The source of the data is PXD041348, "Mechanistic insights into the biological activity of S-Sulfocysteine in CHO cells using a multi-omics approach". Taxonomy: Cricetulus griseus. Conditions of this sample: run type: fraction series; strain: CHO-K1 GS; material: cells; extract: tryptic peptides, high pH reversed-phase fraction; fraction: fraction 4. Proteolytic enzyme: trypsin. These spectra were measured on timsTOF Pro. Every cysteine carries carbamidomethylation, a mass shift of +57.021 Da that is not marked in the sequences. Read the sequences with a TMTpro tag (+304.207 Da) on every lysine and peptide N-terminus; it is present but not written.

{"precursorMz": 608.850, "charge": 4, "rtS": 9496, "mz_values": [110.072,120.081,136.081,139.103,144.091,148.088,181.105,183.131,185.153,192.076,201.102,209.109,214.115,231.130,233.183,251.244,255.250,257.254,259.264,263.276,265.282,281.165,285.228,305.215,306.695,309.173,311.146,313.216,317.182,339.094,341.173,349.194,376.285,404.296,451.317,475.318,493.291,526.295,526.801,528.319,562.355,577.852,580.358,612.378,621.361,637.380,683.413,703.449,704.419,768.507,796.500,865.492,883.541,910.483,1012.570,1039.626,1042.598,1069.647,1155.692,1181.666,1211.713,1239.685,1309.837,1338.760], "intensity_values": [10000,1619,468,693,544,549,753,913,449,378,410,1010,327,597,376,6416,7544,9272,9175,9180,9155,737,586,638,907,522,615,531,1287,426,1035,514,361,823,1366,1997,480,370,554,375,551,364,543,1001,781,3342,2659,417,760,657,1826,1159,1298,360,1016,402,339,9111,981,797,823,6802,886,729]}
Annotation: y1 +K = 451.317; y2 +E = 580.358; y3 +G = 637.380; y5 +CI = 910.483; b2 +VA = 475.318; b3 +H = 612.378; b3++ = 306.695; b4 +A = 683.413; b5 +L = 796.500; b6 +S = 883.541; b7 +E = 1012.570; b10 +GLG = 1239.685; b11 +V = 1338.760; y2-H2O = 562.355; b8-H2O++ = 526.295; a1 = 376.285; a5 = 768.507; immonium H = 110.072; whole tag = 305.215
Putative peptide: VAHALSEGLGVIACIGEK
Confidence: almost certain, 99%
Mods: only the fixed ones
Formula: C95[13C]14H184N24[15N]4O31S
Calculated monoisotopic mass: 2431.3754 Da
Share of listed intensity explained: 30%
Bond coverage: 12 of 17
Observed mass: 2431.371 Da
Order not fixed by the main ion series: V1-A2, G8-G10, I12-A13, C14-I15